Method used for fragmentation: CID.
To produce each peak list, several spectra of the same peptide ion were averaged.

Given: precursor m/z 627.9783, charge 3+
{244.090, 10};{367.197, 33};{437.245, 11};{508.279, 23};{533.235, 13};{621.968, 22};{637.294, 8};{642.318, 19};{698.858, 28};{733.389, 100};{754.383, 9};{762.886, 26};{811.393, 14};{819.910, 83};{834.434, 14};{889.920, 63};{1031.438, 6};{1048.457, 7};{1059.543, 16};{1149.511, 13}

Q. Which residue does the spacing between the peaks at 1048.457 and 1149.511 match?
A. The spacing comes out at 101.054. That corresponds to threonine (T), residue mass 101.048.

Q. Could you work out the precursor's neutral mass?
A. Multiplying (m/z − 1.00728) by 3 gives a neutral mass of 1880.913 Da.

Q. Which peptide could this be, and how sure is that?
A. NENQISHGPATPQAVYR - very strong, 99%

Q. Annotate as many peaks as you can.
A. 244.090 b2 | 367.197 y6^2 | 437.245 y3 | 508.279 y4 | 621.968 parent-H2O^3 | 642.318 y12^2 | 698.858 y13^2 | 733.389 y6 | 754.383 y14-NH3^2 | 762.886 y14^2 | 811.393 y15-NH3^2 | 819.910 y15^2 | 834.434 y7 | 1031.438 b10-NH3 | 1048.457 b10 | 1059.543 y10 | 1149.511 b11

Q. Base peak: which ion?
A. Peak m/z 733.389 -> y6: the last 6 residues (PQAVYR), charge 1+.

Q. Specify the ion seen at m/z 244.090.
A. Identity of m/z 244.090: b2 - the first 2 residues (NE), charge 1+.

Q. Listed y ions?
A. y3, y4, y6, y7, y10, y12, y13, y14 and y15.